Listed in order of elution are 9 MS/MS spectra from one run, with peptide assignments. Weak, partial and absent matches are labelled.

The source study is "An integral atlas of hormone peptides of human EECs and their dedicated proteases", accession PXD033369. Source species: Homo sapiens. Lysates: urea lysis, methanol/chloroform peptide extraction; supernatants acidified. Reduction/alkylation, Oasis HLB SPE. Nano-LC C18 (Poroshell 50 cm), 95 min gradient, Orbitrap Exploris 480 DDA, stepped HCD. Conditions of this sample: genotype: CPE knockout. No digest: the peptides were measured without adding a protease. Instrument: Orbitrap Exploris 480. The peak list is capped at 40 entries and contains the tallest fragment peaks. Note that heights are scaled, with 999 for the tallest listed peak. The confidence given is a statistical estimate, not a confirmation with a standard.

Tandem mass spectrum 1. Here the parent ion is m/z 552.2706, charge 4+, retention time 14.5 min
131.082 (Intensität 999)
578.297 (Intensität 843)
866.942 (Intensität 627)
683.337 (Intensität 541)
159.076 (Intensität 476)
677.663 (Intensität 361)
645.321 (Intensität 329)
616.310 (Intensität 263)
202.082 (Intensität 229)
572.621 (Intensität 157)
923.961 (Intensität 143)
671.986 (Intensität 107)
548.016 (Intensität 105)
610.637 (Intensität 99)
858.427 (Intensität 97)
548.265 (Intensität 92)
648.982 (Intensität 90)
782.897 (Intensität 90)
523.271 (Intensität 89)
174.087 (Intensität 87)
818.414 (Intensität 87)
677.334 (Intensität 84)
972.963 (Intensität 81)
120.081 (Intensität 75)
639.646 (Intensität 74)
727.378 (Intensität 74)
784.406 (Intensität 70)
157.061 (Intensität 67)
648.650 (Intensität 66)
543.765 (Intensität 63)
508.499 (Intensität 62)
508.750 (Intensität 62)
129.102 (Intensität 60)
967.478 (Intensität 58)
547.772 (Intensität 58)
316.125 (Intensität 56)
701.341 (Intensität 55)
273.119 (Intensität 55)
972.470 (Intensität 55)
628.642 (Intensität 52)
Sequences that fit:
- SANSNPAMAPRERKAGC(+57.02)KNF	highly likely, 90%
Matched peaks:
mz,ion
782.897,y13 2+
818.414,y14 2+
866.942,y15 2+
578.297,y15 3+
923.961,y16 2+
616.310,y16 3+
967.478,y17 2+
645.321,y17 3+
683.337,y18 3+
159.076,b2
273.119,b3
858.427,y15-NH3 2+
131.082,a2
547.772,precursor-H2O 4+
548.016,precursor-NH3 4+
174.087,internal NS-CO
202.082,internal NS
316.125,internal NSN
120.081,F immonium
548.265,precursor-NH3 4+ 13C

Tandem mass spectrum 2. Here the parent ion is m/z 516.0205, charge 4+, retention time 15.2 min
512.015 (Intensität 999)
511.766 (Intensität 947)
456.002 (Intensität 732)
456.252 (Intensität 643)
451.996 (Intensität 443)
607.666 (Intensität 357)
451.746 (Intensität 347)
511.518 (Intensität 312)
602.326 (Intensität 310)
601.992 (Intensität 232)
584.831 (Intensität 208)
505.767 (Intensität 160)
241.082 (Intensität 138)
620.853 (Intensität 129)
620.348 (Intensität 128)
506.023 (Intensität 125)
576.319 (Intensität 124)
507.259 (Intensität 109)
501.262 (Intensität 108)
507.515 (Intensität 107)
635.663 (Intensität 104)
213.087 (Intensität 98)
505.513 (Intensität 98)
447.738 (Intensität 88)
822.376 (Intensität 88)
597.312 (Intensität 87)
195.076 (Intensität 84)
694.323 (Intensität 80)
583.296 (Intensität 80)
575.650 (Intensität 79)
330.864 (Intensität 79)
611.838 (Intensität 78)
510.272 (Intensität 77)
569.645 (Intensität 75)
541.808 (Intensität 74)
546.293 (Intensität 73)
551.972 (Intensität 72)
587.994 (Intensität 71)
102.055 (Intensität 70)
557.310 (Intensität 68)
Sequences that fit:
- (-17.03)-QEPAREQAGGGWRARRPR	highly likely, 90%
Matched peaks:
mz,ion
584.831,y10 2+
620.348,y11 2+
607.666,y16 3+
456.002,y16 4+
241.082,b2
694.323,b6
822.376,b7
597.312,b16 3+
576.319,y10-NH3 2+
611.838,y11-NH3 2+
213.087,a2
511.518,precursor-H2O 4+
511.766,precursor-NH3 4+
102.055,E immonium
456.252,y16 4+ 13C
512.015,precursor-NH3 4+ 13C
620.853,y11 2+ 13C

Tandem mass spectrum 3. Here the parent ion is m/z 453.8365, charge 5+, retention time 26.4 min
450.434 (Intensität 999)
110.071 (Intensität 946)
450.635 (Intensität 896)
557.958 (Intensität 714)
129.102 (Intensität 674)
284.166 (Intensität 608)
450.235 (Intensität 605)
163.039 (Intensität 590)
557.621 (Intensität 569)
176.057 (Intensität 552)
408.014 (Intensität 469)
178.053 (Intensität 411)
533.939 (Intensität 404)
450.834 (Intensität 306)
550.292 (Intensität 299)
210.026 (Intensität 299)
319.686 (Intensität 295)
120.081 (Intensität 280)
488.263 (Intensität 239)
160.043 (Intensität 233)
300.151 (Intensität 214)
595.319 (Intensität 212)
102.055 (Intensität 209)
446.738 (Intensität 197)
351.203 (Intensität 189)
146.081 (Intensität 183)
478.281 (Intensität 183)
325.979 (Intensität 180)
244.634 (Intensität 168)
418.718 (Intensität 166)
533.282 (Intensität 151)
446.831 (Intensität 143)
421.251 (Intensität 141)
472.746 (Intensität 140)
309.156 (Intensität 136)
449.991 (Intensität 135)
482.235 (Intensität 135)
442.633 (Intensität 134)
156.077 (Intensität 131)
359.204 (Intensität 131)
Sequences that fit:
- HKSEIAHRFKDLGEEHFKG	highly likely, 90%
Matched peaks:
mz,ion
351.203,y3
488.263,y4
244.634,y4 2+
309.156,y5 2+
533.939,y13 3+
557.621,y14 3+
482.235,b4
595.319,b5
550.292,b14 3+
300.151,y5-H2O 2+
450.235,precursor-H2O 5+
450.434,precursor-NH3 5+
102.055,E immonium
110.071,H immonium
120.081,F immonium
450.635,precursor-NH3 5+ 13C
450.834,precursor-NH3 5+ 13C2
557.958,y14 3+ 13C

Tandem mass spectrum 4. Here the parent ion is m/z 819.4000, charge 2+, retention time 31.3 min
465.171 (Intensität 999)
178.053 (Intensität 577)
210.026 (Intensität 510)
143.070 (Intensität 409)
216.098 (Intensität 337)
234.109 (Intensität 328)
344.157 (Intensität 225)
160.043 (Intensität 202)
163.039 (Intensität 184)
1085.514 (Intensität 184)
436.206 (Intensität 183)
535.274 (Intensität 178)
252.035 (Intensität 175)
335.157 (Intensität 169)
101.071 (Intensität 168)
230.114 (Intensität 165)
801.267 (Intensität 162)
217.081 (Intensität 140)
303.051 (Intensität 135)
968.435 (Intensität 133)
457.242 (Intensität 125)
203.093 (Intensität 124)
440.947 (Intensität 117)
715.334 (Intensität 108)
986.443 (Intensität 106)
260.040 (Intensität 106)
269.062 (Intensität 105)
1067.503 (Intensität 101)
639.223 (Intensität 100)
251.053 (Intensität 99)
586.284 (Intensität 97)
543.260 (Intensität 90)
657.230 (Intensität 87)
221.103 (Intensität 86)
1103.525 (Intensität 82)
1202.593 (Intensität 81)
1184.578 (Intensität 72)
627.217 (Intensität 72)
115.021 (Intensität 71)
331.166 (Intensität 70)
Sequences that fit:
- SQQIEESTTVVTTQS	almost certain, 99%
Matched peaks:
mz,ion
234.109,y2
335.157,y3
436.206,y4
535.274,y5
216.098,b2
344.157,b3
457.242,b4
586.284,b5
715.334,b6
1103.525,b10
1202.593,b11
217.081,y2-NH3
986.443,b9-H2O
1085.514,b10-H2O
1184.578,b11-H2O
101.071,Q immonium

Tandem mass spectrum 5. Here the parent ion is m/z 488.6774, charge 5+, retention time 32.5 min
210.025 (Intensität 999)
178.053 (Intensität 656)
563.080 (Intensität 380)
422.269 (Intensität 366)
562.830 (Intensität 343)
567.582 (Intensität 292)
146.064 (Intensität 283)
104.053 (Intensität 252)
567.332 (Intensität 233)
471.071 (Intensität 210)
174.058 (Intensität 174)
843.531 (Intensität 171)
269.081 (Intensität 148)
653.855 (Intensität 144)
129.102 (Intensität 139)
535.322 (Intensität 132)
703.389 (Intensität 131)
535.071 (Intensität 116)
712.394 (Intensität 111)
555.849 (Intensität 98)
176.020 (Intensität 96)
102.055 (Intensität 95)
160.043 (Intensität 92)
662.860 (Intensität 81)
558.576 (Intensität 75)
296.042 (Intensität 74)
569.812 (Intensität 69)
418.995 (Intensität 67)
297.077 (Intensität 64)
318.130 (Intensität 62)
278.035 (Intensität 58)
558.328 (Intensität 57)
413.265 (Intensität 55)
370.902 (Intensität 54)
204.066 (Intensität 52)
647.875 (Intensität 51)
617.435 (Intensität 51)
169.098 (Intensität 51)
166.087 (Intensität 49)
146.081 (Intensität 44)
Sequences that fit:
- (+42.01)-MEGVEEKKKEVPAVPETLKKK	about even, 60%
Matched peaks:
mz,ion
617.435,y5
843.531,y7
422.269,y7 2+
555.849,y10 2+
370.902,y10 3+
174.058,b1
129.102,y1-H2O
413.265,y7-H2O 2+
146.064,a1
102.055,E immonium
104.053,M immonium

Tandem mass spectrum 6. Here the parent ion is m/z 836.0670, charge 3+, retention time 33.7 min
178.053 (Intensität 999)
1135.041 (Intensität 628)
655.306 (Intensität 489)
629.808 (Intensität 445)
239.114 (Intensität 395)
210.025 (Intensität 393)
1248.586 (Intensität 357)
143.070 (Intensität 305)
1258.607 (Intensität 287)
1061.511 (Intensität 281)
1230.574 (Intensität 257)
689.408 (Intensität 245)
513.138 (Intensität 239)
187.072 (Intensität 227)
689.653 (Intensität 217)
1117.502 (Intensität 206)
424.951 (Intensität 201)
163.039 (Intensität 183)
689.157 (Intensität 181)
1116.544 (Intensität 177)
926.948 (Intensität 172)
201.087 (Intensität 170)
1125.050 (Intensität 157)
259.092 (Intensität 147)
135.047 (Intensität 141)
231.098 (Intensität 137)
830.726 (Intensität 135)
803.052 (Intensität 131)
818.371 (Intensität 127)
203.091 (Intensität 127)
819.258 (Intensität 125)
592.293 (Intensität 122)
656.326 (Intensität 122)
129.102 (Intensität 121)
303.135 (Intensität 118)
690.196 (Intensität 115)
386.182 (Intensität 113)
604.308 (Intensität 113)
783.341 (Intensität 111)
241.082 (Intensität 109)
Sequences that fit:
- EEATNTHPPASLPSQKYPGPQAEG	about even, 60%
Matched peaks:
mz,ion
655.306,y7
818.371,y8
1258.607,y12
629.808,y12 2+
259.092,b2
1248.586,b12
187.072,y2-H2O
241.082,b2-H2O
1117.502,b11-H2O
1230.574,b12-H2O
231.098,a2
604.308,internal PSQKY

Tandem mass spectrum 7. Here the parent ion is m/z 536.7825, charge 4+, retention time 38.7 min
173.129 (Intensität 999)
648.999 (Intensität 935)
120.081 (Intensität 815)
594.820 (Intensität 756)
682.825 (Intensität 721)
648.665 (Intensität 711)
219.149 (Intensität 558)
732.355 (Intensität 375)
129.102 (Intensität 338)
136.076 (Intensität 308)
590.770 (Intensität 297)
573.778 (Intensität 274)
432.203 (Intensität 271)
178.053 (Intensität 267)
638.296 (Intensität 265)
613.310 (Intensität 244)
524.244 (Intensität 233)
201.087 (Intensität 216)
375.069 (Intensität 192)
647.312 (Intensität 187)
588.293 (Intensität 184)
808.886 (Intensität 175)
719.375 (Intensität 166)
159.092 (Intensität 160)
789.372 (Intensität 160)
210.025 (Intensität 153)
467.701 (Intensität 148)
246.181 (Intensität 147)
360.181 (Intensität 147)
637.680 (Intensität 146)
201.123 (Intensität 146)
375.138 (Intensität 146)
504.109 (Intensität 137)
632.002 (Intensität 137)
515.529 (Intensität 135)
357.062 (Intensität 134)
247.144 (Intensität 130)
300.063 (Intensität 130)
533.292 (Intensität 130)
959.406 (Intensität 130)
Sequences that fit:
- SIPRAHAWPSPYKDYEVK	about even, 60%
Matched peaks:
mz,ion
246.181,y2
613.310,y10 2+
648.665,y16 3+
201.123,b2
129.102,y1-H2O
173.129,a2
533.292,internal PRAHA
719.375,internal PRAHAW
136.076,Y immonium
159.092,W immonium
648.999,y16 3+ 13C

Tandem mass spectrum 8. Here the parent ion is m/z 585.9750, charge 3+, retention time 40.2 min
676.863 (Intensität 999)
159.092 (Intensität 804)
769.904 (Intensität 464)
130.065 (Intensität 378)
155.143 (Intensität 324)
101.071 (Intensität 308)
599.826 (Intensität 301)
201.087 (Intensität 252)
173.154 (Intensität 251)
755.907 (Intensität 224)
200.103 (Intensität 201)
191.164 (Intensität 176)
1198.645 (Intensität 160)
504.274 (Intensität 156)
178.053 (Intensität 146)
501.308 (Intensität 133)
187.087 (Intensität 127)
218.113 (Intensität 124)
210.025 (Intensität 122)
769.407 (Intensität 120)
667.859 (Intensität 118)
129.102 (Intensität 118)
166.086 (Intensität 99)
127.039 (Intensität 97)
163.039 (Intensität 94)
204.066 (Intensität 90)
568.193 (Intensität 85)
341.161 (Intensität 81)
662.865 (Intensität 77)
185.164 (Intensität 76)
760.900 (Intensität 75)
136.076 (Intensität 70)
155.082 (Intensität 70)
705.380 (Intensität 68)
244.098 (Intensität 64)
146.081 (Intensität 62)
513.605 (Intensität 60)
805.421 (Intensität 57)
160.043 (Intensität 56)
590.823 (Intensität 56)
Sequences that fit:
- LVDREKGLSAEPGWQA	about even, 60%
Matched peaks:
mz,ion
218.113,y2
1198.645,b11
599.826,b11 2+
676.863,b13 2+
769.904,b14 2+
200.103,y2-H2O
201.087,y2-NH3
590.823,b11-H2O 2+
667.859,b13-H2O 2+
760.900,b14-H2O 2+
185.164,a2
155.082,internal PG
341.161,internal PGW
101.071,Q immonium
159.092,W immonium

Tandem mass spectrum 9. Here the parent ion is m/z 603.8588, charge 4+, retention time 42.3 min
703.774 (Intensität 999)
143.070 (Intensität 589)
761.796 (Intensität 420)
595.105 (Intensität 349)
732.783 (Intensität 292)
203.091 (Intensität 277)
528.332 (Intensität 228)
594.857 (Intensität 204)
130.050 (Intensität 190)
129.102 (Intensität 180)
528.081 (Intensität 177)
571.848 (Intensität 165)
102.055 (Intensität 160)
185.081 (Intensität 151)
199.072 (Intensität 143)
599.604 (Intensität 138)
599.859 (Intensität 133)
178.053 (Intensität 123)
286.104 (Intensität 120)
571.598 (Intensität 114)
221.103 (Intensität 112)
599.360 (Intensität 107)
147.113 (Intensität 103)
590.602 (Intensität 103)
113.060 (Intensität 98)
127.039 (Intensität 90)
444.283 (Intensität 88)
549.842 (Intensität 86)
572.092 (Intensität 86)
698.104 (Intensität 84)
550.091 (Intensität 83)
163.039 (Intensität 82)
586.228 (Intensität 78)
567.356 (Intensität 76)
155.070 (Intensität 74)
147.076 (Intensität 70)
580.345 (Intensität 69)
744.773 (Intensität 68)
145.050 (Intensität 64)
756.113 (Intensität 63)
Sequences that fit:
- (+42.01)-SSSPVNVKKLKVSELKEELKK	highly likely, 90%
Matched peaks:
mz,ion
147.113,y1
444.283,y7 2+
703.774,y18 3+
528.081,y18 4+
732.783,y19 3+
549.842,y19 4+
761.796,y20 3+
571.598,y20 4+
130.050,b1
756.113,b20 3+
129.102,y1-H2O
199.072,b2-H2O
286.104,b3-H2O
102.055,a1
599.360,precursor-H2O 4+
599.604,precursor-NH3 4+
528.332,y18 4+ 13C
550.091,y19 4+ 13C
571.848,y20 4+ 13C
599.859,precursor-NH3 4+ 13C